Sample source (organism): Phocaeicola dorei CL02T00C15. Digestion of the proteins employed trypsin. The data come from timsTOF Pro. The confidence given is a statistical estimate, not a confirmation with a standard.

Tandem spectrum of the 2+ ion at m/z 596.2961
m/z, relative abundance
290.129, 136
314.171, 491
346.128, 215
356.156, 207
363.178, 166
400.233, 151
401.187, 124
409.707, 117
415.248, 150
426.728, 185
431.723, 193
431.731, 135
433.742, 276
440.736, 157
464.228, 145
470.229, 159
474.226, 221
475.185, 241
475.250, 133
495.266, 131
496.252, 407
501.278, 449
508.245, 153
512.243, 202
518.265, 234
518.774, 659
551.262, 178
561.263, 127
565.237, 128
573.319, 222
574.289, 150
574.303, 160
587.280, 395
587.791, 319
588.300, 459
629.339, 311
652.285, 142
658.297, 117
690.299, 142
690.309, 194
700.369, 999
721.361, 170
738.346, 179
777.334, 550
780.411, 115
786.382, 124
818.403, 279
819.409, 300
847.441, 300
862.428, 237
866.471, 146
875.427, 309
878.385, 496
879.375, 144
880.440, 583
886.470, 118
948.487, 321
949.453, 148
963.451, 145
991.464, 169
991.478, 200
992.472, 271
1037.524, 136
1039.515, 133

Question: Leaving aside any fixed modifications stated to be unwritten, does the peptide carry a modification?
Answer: No.

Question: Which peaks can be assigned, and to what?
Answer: 561.26 (y5) | 690.31 (y6) | 777.33 (y7) | 878.39 (y8) | 991.46 (y9) | 415.25 (b4) | 587.28 (precursor-18^2+) | 587.79 (precursor-17^2+)

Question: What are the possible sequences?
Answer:
1. SLITSEEGNNK (99%)
Probably co-isolated: DETFAQTQPR, 2+, precursor 596.78. Ions: 400.23 (y3) | 501.28 (y4) | 629.34 (y5) | 700.37 (y6) | 847.44 (y7) | 948.49 (y8)